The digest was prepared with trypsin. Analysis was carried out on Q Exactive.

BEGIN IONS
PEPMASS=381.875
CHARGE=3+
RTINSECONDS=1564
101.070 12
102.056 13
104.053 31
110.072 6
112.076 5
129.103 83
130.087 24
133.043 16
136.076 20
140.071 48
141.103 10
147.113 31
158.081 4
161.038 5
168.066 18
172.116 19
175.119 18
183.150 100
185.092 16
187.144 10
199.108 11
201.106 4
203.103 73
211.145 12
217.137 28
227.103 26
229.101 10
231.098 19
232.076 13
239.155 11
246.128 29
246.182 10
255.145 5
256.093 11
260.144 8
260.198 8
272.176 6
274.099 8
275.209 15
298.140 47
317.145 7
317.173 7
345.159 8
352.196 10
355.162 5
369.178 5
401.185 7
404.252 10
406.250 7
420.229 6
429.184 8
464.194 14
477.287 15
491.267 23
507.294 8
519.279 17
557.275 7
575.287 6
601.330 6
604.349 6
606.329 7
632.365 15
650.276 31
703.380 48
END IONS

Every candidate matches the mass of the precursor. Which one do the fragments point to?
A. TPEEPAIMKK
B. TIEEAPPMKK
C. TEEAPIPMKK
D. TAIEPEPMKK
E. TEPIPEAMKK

Chosen: E (TEPIPEAMKK). Compare the matched b and y ions: 4 for A, 3 for B, 4 for C, 3 for D and 8 for E.

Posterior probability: 0.99
Labelled peaks: {"102.056": "immonium E", "104.053": "immonium M", "129.103": "y1-18", "130.087": "y1-17", "147.113": "y1", "203.103": "a2", "231.098": "b2", "275.209": "y2", "298.140": "PEA internal", "352.196": "y6^2", "406.250": "y3", "429.184": "PEAM internal", "477.287": "y4", "557.275": "PEAMK internal", "606.329": "y5", "703.380": "y6"}